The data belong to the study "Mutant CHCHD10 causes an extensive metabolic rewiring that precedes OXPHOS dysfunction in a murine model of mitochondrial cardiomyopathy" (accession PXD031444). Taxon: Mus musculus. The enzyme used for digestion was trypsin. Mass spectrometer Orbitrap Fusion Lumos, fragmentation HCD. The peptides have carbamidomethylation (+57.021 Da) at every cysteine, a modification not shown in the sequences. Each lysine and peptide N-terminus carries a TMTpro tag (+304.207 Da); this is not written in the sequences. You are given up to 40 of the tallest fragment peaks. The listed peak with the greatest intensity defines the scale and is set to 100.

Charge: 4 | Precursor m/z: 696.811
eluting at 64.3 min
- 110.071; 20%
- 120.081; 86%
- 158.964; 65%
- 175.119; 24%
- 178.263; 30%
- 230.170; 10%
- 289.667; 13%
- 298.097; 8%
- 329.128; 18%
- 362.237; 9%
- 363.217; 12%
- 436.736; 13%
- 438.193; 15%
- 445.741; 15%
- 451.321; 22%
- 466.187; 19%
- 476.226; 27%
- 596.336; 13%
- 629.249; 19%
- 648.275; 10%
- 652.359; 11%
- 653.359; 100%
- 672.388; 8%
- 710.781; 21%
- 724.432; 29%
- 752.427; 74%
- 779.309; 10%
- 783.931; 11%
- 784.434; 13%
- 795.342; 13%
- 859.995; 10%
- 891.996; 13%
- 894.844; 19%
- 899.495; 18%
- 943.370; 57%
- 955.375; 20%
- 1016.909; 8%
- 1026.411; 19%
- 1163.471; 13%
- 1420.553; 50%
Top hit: GFSGVFPACHPCHACFGDWDR
Estimated probability: 99%
Molecular formula: C117[13C]7H171N33[15N]2O33S3; Share of listed intensity explained: 73%; Cleavages seen: 15 of 20; Source protein: Laminin subunit beta-2 (Lamb2, Q61292)
What each peak is: 653.359 [b4], 120.081 [imm. F], 752.427 [b5], 943.370 [y15++], 1420.553 [y11], 724.432 [a5], 476.226 [y3], 175.119 [y1], 710.781 [y11++], 110.071 [imm. H], 955.375 [y7], 466.187 [int(PACH)], 1026.411 [y8], 894.844 [y14++], 629.249 [y15+++], 329.128 [int(PAC)], 899.495 [b6], 1163.471 [y9], 795.342 [y6], 596.336 [b3], 648.275 [y5], 779.309 [y12++], 362.237 [b1], 298.097 [int(CH)], 1016.909 [y16++]